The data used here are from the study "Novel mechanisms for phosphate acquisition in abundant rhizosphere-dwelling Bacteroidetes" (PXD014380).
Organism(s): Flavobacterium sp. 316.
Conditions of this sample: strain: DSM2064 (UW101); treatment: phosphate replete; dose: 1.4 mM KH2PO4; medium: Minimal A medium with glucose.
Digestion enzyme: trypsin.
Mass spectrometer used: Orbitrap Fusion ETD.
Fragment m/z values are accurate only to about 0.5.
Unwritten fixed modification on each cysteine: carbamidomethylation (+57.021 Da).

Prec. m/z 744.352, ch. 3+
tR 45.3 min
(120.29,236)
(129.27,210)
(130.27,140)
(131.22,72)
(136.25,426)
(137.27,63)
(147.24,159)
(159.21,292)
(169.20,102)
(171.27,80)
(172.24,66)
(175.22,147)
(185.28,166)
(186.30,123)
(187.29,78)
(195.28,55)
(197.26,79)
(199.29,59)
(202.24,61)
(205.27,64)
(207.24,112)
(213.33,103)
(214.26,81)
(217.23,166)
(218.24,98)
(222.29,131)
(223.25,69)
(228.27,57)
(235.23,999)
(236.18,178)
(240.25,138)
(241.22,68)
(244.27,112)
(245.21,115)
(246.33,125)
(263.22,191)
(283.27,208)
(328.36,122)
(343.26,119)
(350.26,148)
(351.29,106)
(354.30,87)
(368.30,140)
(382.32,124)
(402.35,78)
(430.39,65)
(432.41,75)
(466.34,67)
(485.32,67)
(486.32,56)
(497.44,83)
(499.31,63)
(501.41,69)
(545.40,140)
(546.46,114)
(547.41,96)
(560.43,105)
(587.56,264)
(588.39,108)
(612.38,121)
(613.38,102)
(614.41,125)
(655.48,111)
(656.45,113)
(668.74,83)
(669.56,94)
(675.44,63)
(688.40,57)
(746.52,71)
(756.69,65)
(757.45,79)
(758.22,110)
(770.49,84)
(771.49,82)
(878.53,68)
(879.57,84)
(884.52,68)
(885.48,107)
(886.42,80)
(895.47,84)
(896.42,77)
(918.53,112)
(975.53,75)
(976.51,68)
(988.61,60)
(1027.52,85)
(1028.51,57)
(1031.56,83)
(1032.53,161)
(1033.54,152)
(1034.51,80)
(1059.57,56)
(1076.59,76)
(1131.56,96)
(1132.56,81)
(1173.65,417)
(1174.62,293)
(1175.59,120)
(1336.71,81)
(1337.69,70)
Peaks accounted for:
147.24	y1
246.33	y2
432.41	y3
560.43	y4
675.44	y5
746.52	y6
975.53	y8
1076.59	y9
1173.65	y10
587.56	y10^2
1336.71	y11
263.22	b2
895.47	b8
129.27	y1-18
228.27	y2-18
245.21	b2-18
878.53	b8-17
235.23	a2
120.29	imm. F
136.25	imm. Y
159.21	imm. W
1174.62	y10 iso1
1337.69	y11 iso1
Suggested sequence: DFTGNSSWYPTTQADKWVK (high, 99%)
Mods: none | Chemical formula: C102H143N25O32 | Theoretical neutral mass: 2230.0331 Da | Bond coverage: 11 of 18 | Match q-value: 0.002 | Order not fixed by the main ion series: D1-F2, T3-W8, T12-Q13